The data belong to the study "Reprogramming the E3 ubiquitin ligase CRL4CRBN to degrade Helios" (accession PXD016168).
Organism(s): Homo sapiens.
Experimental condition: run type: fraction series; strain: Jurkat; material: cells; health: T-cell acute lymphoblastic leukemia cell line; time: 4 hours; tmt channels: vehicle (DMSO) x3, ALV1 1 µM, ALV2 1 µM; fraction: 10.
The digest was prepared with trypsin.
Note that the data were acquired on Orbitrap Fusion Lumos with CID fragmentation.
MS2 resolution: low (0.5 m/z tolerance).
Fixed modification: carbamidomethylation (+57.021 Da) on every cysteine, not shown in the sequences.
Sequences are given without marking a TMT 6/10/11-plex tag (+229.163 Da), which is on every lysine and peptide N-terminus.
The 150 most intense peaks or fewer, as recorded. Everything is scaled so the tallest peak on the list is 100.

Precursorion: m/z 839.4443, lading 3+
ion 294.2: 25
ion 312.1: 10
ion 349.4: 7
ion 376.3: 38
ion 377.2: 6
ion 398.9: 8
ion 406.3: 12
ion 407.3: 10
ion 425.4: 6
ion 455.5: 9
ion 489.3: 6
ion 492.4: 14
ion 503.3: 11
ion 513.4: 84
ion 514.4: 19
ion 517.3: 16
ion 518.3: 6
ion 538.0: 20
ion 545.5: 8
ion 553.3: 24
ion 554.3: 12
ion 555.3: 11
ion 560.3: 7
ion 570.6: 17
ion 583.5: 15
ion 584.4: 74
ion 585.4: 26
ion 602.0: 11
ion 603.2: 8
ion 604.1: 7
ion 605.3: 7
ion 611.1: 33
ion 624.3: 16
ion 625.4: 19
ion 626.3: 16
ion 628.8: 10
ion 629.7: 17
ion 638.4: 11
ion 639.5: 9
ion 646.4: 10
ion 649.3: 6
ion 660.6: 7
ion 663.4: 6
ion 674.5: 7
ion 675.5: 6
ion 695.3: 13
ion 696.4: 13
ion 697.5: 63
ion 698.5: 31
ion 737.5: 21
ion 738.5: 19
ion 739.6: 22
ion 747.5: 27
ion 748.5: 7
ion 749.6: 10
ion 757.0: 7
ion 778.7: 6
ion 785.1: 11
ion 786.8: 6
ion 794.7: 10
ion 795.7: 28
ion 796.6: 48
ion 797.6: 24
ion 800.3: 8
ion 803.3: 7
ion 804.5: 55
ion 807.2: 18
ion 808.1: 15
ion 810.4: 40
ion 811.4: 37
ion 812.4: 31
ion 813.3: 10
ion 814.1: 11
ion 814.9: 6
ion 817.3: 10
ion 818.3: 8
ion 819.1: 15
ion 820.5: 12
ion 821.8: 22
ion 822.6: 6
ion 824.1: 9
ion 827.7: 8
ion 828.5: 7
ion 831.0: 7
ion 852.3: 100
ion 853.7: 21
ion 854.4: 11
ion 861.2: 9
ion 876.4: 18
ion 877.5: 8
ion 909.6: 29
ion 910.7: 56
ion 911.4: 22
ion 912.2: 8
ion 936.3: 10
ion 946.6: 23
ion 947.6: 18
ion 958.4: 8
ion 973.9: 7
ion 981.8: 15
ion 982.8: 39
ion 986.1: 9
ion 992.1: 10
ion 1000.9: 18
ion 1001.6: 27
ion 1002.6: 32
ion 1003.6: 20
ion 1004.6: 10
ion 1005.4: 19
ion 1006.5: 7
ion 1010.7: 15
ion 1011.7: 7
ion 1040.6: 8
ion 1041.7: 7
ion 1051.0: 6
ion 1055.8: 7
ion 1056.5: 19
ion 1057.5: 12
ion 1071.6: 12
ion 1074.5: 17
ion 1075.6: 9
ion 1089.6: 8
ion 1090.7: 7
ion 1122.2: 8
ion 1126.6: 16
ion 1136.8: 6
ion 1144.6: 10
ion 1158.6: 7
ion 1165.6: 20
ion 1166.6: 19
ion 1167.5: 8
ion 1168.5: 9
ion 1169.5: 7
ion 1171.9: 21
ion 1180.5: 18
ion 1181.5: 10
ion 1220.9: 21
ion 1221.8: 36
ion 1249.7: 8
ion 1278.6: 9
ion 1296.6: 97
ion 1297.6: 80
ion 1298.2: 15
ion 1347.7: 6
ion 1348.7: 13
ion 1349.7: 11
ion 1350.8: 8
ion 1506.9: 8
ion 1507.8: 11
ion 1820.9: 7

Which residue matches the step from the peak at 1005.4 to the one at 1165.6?
The distance between the peaks is 160.2, which fits the residue mass of cysteine (C) with carbamidomethylation, 160.0.

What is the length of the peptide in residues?
The peptide is 18 residues long.

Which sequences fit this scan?
ATDETEECMPLTIVLAHK
ID confidence: secure, 99%
Runners-up: none in contention

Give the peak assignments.
376.3: y1 | 513.4: y2 | 584.4: y3 | 697.5: y4 | 349.4: y4++ | 796.6: y5 | 398.9: y5++ | 909.6: y6 | 455.5: y6++ | 1010.7: y7 | 1220.9: y9 | 611.1: y9++ | 936.3: y14++ | 1000.9: y15++ | 517.3: b3 | 646.4: b4 | 747.5: b5 | 876.4: b6 | 1005.4: b7 | 1165.6: b8 | 1296.6: b9 | 1506.9: b11 | 804.5: b12++ | 861.2: b13++ | 910.7: b14++ | 1002.6: b16++ | 1278.6: b9-H2O | 489.3: a3 | 377.2: y1 isotope | 514.4: y2 isotope | 518.3: b3 isotope | 585.4: y3 isotope | 698.5: y4 isotope | 748.5: b5 isotope | 797.6: y5 isotope | 877.5: b6 isotope | 1006.5: b7 isotope | 1011.7: y7 isotope | 1297.6: b9 isotope

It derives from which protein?
S-adenosylmethionine synthase isoform type-2 (MAT2A, P31153), residues 142 to 159.

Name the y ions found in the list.
y1, y2, y3, y4, y5, y6, y7, y9, y14 and y15.

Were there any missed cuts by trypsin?
None present.

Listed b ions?
b3, b4, b5, b6, b7, b8, b9, b11, b12, b13, b14 and b16.